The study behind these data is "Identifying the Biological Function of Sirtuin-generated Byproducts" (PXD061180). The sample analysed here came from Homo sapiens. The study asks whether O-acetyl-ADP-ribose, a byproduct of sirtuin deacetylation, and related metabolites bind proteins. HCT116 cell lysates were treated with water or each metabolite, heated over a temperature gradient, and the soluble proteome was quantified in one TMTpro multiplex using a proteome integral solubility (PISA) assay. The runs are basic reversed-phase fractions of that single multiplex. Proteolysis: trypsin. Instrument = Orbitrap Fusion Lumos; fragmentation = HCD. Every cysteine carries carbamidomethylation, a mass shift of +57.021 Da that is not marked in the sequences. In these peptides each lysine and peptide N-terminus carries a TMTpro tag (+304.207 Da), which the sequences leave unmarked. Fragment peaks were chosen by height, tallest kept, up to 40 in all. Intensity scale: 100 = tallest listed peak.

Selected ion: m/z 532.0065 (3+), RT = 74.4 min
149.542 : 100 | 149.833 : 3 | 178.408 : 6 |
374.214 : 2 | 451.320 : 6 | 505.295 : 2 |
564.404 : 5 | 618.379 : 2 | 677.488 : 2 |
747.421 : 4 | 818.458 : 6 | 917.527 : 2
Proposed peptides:
1) EALEAVLIK	99%
Modified residues: only the fixed ones; Formula: C61[13C]14H130N12[15N]4O20; Calculated monoisotopic mass: 1592.9998 Da; Error: -1.4 ppm; Matched intensity: 20%; Backbone bonds with an ion: 7 of 8; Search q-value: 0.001; Protein: Phosphorylase b kinase regulatory subunit alpha, skeletal muscle isoform (PHKA1, P46020); Organism: Homo sapiens; Precursor neutral mass: 1592.998 Da
Peak assignments:
* 818.458 = b5
* 451.320 = y1
* 564.404 = y2
* 747.421 = b4
* 917.527 = b6
* 618.379 = b3
* 677.488 = y3
* 505.295 = b2